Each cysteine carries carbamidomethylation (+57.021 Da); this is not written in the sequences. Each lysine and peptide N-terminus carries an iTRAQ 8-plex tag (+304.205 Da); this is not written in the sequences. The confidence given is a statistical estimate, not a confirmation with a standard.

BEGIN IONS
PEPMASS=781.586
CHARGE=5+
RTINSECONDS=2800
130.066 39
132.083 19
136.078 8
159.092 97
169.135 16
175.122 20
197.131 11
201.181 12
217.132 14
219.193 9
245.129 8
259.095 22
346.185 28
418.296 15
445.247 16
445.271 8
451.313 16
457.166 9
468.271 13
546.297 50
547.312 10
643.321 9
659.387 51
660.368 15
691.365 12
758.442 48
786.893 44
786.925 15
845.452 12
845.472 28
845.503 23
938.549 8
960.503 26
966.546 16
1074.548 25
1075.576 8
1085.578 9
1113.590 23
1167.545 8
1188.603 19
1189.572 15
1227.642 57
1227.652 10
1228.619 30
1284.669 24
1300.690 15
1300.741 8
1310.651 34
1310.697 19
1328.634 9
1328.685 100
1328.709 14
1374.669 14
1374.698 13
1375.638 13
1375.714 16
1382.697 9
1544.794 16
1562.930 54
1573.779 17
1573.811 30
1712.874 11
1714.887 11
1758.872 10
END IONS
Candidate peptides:
1. YRPSSAFNTPFWTTN(+0.98)SGNPVWNNN(+0.98)SVLTVGNR, 0.40
2. YRPSSAFNTPFWTTNSGN(+0.98)PVWNNN(+0.98)SVLTVGNR, 0.30
3. YRPSSAFNTPFWTTNSGNPVWNNN(+0.98)SVLTVGNR picked at isotope +1, 0.15
4. YRPSSAFNTPFWTTNSGNPVWN(+0.98)NN(+0.98)SVLTVGNR, 0.05
Taxon: Arachis hypogaea | Precursor neutral mass: 3902.894 Da
Labelled peaks (first sequence): y1 +R (175.122); y3 +GN (346.185); y4 +V (445.247); y5 +T (546.297); y6 +L (659.387); y7 +V (758.442); y8 +S (845.472); y9 +N(+0.98) (960.503); y10 +N (1074.548); y11 +N (1188.603); y12 +W (1374.669); b1 +Y (468.271); b6 (966.546); b7 +F (1113.590); b8 +N (1227.642); b9 +T (1328.685); b11 2+ +PF (786.893); b12 +W (1758.872); b18 2+ (1167.545); b9-H2O (1310.697); a9 (1300.690); int(PF-CO) (217.132); int(PF) (245.129); Y immonium (136.078); W immonium (159.092)

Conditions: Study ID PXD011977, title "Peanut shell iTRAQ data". Source species: Arachis hypogaea. Experimental condition: run type: fraction series; material: shell; extract: high-pH reversed-phase peptide fraction; itraq channels: mixed treatment conditions. Digestion: trypsin. Note that the instrument was TripleTOF 5600.